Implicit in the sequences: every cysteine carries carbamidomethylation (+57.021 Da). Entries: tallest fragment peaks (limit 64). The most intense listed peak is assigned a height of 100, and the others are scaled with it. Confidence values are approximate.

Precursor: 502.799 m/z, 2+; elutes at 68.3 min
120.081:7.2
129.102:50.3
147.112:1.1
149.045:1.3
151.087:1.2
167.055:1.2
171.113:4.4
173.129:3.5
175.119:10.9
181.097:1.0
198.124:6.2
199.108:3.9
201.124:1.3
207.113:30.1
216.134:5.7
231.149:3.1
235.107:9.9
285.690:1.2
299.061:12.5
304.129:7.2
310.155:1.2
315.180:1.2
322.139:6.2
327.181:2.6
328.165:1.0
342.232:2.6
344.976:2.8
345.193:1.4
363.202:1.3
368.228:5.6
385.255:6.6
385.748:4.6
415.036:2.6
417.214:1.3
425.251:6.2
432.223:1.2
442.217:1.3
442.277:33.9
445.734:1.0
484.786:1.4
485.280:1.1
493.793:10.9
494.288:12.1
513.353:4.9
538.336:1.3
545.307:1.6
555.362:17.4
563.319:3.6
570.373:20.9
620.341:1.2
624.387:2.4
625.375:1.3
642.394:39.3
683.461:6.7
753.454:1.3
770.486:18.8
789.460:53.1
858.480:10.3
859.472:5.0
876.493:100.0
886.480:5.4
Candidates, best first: {"KSFSLGPLR": "high"}
Molecular formula: C46H77N13O12
Theoretical neutral mass: 1003.5815 Da
Explained intensity: 72%
From protein: Interferon-induced protein with tetratricopeptide repeats 5 (IFIT5, Q13325)
Residues: 197-205
Species: Homo sapiens
Marked peaks: 175.119 y1, 385.255 y3, 442.277 y4, 555.362 y5, 642.394 y6, 789.460 y7, 876.493 y8, 216.134 b2, 363.202 b3, 563.319 b5, 620.341 b6, 368.228 y3-17, 425.251 y4-17, 538.336 y5-17, 624.387 y6-18, 858.480 y8-18, 859.472 y8-17, 198.124 b2-18, 199.108 b2-17, 345.193 b3-18, 432.223 b4-18, 545.307 b5-18, 493.793 precursor-18^2+, 494.288 precursor-17^2+, 171.113 internal-LG, 173.129 internal-SL-28, 201.124 internal-SL, 207.113 internal-SF-28, 235.107 internal-SF, 304.129 internal-SFS-18, 322.139 internal-SFS, 120.081 imm. F

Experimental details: The specimen is from Homo sapiens. The technique used to fragment the peptides was HCD.